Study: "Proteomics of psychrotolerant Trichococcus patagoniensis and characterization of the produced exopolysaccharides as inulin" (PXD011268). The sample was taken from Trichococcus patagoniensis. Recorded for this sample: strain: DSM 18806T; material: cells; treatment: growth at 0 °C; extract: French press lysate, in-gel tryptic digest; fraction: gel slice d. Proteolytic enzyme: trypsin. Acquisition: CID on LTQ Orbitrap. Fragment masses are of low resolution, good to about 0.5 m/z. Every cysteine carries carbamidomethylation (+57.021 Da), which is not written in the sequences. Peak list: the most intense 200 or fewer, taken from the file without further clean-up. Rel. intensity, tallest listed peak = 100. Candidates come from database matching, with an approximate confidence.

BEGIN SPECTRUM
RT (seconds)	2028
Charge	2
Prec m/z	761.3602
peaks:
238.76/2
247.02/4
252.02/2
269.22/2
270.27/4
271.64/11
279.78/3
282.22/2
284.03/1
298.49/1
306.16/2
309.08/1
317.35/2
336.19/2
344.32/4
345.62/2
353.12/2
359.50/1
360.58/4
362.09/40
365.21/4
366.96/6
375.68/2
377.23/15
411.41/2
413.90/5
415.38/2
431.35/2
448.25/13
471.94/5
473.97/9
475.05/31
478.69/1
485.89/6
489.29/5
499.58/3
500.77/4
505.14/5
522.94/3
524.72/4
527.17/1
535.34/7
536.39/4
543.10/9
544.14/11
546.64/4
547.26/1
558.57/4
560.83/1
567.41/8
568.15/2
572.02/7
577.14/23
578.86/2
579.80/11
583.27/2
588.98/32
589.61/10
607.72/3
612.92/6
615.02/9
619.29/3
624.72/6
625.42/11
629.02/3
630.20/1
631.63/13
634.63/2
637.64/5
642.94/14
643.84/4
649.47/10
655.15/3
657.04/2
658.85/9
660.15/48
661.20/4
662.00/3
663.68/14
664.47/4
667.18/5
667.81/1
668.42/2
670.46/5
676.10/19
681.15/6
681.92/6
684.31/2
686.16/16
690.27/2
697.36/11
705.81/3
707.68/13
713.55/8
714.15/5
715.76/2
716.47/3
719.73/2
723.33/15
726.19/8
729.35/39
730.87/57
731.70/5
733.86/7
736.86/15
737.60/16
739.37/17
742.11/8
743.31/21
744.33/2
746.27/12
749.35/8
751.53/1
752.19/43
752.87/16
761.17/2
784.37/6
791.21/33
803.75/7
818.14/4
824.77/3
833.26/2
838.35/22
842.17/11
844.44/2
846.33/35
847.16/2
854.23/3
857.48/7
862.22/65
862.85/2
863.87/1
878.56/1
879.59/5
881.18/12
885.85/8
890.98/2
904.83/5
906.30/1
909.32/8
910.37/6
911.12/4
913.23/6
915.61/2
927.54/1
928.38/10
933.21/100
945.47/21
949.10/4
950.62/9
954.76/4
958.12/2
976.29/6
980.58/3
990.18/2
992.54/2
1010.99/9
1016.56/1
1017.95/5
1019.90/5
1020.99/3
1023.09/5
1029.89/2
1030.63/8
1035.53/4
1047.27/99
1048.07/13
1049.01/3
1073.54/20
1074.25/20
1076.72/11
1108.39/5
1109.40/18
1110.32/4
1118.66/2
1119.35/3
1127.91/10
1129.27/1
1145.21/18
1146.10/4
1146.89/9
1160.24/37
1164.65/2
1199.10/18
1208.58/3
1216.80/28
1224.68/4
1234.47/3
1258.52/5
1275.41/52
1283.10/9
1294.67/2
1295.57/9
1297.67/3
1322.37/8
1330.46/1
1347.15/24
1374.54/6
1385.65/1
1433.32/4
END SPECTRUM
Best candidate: M(+15.99)VDLNAADVEAAMR (99%)
Modified residues: oxidation on M1 | Calculated mass: 1520.6963 Da | Explained intensity: 40% | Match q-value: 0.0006 | Protein's organism: Trichococcus patagoniensis | Observed mass: 1520.706 Da
Peaks accounted for: 933.21 [y9] | 1047.27 [y10] | 862.22 [y8] | 1275.41 [y12] | 660.15 [b6] | 752.19 [precursor-H2O++] | 362.09 [b3] | 1160.24 [y11] | 846.33 [b8] | 791.21 [y7] | 588.98 [b5] | 475.05 [b4] | 577.14 [y5] | 1074.25 [b10] | 676.10 [y6] | 1145.21 [b11] | 377.23 [y3] | 448.25 [y4] | 572.02 [b5-NH3] | 1374.54 [y13] | 714.15 [b7-NH3] | 661.20 [b6 M+1] | 1146.10 [b11 M+1] | 247.02 [b2] | 847.16 [b8 M+1]